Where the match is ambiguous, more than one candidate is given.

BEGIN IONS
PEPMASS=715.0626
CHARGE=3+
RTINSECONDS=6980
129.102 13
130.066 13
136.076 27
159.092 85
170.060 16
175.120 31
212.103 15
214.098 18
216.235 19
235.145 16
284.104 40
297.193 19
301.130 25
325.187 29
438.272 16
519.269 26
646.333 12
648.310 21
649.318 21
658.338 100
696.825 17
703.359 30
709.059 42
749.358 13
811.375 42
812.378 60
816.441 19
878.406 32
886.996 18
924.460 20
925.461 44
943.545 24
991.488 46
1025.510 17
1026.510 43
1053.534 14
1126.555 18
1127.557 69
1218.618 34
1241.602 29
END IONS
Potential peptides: {"QEINYTRPVIILGPMKDR": "high"}
Mods: none
Formula: C95H159N27O27S
Precursor mass error: +1.9 ppm
Backbone bonds with an ion: 8 of 17
Order not shown by the fragments: Q1-E2, N4-Y5, R7-I11, P14-D17
What each peak is:
Y immonium 136.08
y1 175.12
y5 646.33
b5 648.31
y6 703.36
precursor-H2O 3+ 709.06
b6 749.36
y7 816.44
y15 2+ 887.00
y16 2+ 943.55
Probable co-eluting peptide: WNTTLYEGTWR, charge 2, m/z 713.84; its peaks: b2 301.13, y4 519.27, y6 811.38, y7 924.46, y8 1025.51, y9 1126.56

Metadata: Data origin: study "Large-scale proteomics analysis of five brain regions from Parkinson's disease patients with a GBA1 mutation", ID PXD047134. Taxonomy: Homo sapiens. The enzyme used for digestion was trypsin. These are HCD spectra acquired on Q Exactive HF.